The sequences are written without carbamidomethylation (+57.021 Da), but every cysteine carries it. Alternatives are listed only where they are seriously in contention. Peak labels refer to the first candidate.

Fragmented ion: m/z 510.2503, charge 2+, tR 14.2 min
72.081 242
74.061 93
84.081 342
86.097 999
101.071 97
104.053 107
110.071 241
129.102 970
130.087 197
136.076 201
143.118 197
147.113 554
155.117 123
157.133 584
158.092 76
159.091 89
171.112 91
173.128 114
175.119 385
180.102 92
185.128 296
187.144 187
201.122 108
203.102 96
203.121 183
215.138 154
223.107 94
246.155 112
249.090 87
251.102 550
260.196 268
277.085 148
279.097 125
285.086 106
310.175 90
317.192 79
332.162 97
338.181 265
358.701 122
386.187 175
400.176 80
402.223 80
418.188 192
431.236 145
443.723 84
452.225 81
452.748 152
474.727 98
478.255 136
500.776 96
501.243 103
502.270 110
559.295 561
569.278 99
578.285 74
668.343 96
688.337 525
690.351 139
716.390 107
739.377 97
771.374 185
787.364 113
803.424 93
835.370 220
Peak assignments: 175.119 = y1 +R, 246.155 = y2 +A, 317.192 = y3 +A, 431.236 = y4 +N, 502.270 = y5 +A, 559.295 = y6 +G, 688.337 = y7 +E, 835.370 = y8 +M[Oxidation], 418.188 = y8^2+, 474.727 = y9^2+ +L, 185.128 = b2 +AL, 332.162 = b3 +M[Oxidation], 158.092 = y1-NH3, 771.374 = y8-CH4SO, 386.187 = y8-CH4SO^2+, 157.133 = a2, 501.243 = prec-H2O^2+, 86.097 = imm L/I, 104.053 = imm M
Candidates, best first:
* ALM[Oxidation]EGANAAR 99%
Modified residues: oxidation on M3
Molecular formula: C40H70N14O15S
Calculated monoisotopic mass: 1018.4866 Da
Share of listed intensity explained: 39%
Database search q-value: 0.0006
Precursor neutral mass: 1018.486 Da
Residues the ladder does not order: none

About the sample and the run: Proteins were subjected to digestion with trypsin.